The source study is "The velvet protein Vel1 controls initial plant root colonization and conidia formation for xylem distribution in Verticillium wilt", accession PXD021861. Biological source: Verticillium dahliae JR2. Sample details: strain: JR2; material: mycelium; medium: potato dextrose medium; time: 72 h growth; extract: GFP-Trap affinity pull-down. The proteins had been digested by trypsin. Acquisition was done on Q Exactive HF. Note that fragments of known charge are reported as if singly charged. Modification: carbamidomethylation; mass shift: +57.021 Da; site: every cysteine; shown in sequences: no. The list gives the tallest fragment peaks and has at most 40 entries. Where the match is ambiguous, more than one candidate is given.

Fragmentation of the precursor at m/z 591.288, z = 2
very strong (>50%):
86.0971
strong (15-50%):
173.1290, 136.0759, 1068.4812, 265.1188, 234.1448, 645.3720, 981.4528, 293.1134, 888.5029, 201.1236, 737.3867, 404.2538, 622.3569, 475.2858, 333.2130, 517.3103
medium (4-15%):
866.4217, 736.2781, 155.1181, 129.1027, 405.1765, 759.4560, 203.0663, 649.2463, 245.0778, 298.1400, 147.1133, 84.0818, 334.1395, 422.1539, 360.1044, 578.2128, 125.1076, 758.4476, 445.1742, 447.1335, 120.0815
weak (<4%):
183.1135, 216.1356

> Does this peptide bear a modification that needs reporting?
No, there is none to report.

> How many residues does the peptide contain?
Residues: 11.

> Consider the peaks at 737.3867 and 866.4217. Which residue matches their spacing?
The gap equals 129.0350 and corresponds to glutamate (E), which has a residue mass of 129.0426.

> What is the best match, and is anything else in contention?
{"LSDEDFAAVSK": 0.99}

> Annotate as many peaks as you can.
{"y1": 147.1133, "y2": 234.1448, "y3": 333.2130, "y4": 404.2538, "y5": 475.2858, "y6": 622.3569, "y7": 737.3867, "y8": 866.4217, "y9": 981.4528, "y10": 1068.4812, "b2": 201.1236, "y1-H2O": 129.1027, "y2-H2O": 216.1356, "b2-H2O": 183.1135, "b3-H2O": 298.1400, "a2": 173.1290, "internal SD": 203.0663, "internal DE": 245.0778, "internal DFA": 334.1395, "internal DED": 360.1044, "internal DFAA": 405.1765, "internal SDED": 447.1335, "immonium K-NH3": 84.0818, "immonium L/I": 86.0971, "immonium F": 120.0815}

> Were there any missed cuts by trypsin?
No, none.